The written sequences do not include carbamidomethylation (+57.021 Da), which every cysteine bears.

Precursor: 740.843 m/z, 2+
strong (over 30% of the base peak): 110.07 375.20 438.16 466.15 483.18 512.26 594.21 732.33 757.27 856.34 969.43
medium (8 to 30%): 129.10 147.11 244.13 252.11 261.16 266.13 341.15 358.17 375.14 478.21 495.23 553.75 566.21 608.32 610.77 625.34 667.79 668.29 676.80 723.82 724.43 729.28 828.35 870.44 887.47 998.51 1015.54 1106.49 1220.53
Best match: [-17.0265]-QGCHQYVIHNNK - 0.99
Chemical formula: C63H93N21O19S
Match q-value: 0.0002
Order not shown by the fragments: Q1-H4
Annotated peaks:
147.11,y1
261.16,y2
375.20,y3
512.26,y4
625.34,y5
887.47,y7
1015.54,y8
466.15,b4
594.21,b5
757.27,b6
856.34,b7
969.43,b8
1106.49,b9
553.75,b9(2+)
1220.53,b10
610.77,b10(2+)
667.79,b11(2+)
129.10,y1-H2O
244.13,y2-NH3
358.17,y3-NH3
495.23,y4-NH3
608.32,y5-NH3
870.44,y7-NH3
998.51,y8-NH3
438.16,a4
566.21,a5
729.28,a6
828.35,a7
732.33,prec-NH3(2+)
252.11,internal HN
266.13,internal HQ
483.18,internal GCHQ
110.07,immonium H
668.29,b11(2+)+i

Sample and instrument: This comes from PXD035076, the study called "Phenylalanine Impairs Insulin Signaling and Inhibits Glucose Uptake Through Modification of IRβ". organism=Homo sapiens. Recorded for this sample: strain: HepG2; material: cells; genotype: ectopic expression of FLAG-tagged insulin receptor; extract: anti-FLAG immunoprecipitation of insulin receptor, on-bead trypsin digest. Peptides were generated by digestion with trypsin. MS2 spectra: HCD, acquired on Orbitrap Fusion Lumos.